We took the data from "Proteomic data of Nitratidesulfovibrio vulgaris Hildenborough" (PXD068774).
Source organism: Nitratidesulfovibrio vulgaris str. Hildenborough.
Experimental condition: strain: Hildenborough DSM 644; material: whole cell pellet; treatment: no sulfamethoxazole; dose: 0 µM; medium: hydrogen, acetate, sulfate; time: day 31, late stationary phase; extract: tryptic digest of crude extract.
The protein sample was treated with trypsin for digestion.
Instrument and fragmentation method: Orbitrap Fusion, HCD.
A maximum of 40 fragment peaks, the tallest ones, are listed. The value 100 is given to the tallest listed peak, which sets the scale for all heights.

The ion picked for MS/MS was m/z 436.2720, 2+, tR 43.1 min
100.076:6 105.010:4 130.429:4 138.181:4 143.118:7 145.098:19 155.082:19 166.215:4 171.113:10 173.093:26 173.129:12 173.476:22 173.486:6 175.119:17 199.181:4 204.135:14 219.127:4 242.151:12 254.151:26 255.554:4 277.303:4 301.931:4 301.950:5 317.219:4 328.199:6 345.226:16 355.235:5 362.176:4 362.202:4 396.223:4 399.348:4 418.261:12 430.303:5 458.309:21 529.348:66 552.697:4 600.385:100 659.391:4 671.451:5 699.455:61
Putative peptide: ATVAALGLR - firm
Calculated mass: 870.5287 Da; Error: +0.9 ppm; Bonds covered: 6 of 8; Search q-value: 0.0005; Protein: Large ribosomal subunit protein uL30 (rpmD, Q72CG2); Observed mass: 870.529 Da; Order not fixed by the main ion series: A1-T2, G7-L8
Fragment annotation:
* 175.119 = y1
* 345.226 = y3
* 458.309 = y4
* 529.348 = y5
* 600.385 = y6
* 699.455 = y7
* 173.093 = b2
* 328.199 = y3-NH3
* 155.082 = b2-H2O
* 254.151 = b3-H2O
* 396.223 = b5-H2O
* 145.098 = a2
* 143.118 = int. VA-CO
* 171.113 = int. VA
* 242.151 = int. VAA
* 355.235 = int. VAAL